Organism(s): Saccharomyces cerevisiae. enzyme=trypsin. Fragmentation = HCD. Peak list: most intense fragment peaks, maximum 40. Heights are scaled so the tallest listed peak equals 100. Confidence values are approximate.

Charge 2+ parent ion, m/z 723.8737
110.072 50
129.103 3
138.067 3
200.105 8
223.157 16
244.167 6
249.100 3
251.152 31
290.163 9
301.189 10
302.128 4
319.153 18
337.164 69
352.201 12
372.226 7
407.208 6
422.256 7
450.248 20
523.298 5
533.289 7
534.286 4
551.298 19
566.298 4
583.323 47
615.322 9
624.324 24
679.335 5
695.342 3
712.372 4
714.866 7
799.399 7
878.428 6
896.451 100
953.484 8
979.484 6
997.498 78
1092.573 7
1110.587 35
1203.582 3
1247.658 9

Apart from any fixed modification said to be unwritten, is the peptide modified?
No modification to report.

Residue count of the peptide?
Residues: 14.

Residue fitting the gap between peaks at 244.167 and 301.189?
Between the peaks lies a gap of 57.022, matching glycine (G), for which the residue mass is 57.021.

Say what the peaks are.
244.17 → y2 +PK
301.19 → y3 +G
372.23 → y4 +A
583.32 → y6 +PN
712.37 → y7 +E
799.40 → y8 +S
896.45 → y9 +P
997.50 → y10 +T
1110.59 → y11 +L
624.32 → y12(2+) +H
200.11 → b2 +AQ
337.16 → b3 +H
450.25 → b4 +L
551.30 → b5 +T
1203.58 → b12
129.10 → y1-18
566.30 → y6-17
695.34 → y7-17
979.48 → y10-18
1092.57 → y11-18
615.32 → y12-18(2+)
319.15 → b3-18
533.29 → b5-18
422.26 → a4
523.30 → a5
714.87 → prec-18(2+)
223.16 → internal-HL-28
251.15 → internal-HL
352.20 → internal-HLT
110.07 → H immonium

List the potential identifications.
AQHLTPSEPNAGPK, 99%

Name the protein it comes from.
Succinate/fumarate mitochondrial transporter (SFC1, P33303), residues 141 to 154.